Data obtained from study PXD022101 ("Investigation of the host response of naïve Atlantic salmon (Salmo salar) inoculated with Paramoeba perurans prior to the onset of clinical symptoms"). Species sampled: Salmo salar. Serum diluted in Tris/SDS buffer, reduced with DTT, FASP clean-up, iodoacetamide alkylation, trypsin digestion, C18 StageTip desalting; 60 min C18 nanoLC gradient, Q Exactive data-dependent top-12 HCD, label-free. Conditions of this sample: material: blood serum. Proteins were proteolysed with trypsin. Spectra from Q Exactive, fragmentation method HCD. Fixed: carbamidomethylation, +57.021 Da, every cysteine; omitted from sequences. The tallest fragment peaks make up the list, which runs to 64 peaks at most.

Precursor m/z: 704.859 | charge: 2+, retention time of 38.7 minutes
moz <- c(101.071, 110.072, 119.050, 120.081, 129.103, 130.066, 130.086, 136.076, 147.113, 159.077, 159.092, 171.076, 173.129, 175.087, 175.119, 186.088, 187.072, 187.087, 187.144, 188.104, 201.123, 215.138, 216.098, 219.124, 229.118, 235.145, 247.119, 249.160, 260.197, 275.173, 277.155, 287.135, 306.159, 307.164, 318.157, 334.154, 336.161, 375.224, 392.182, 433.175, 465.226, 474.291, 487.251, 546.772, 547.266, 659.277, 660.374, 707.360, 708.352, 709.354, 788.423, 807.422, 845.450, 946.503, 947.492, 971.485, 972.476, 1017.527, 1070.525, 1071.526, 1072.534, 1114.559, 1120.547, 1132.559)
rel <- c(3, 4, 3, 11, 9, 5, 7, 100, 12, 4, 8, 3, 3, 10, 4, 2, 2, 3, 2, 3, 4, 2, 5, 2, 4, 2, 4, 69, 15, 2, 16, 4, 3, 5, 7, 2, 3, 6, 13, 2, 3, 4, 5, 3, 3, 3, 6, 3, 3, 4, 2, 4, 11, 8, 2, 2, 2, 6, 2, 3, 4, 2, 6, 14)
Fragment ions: 136.076: imm Y; 249.160: a2; 277.155: b2; 260.197: y2; 1132.559: y10; 392.182: b3; 147.113: y1; 845.450: y7; 129.103: y1-H2O; 159.092: imm W; 946.503: y8; 130.086: y1-NH3; 375.224: y3; 660.374: y5; 1017.527: y9; 474.291: y4; 201.123: int. LD-CO; 287.135: int. TGQ; 159.077: int. TG; 229.118: int. LD; 101.071: imm Q; 187.072: int. DA; 788.423: y6; 1114.559: y10-H2O; 186.088: int. GQ
Best candidate: YLDATGQWVDLK
Confidence: 0.99
Competing matches: -
Chemical formula: C65H97N15O20; Calculated monoisotopic mass: 1407.7034 Da; Bond coverage: 10 of 11; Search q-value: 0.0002; Protein's organism: Salmo salar; Precursor neutral mass: 1407.703 Da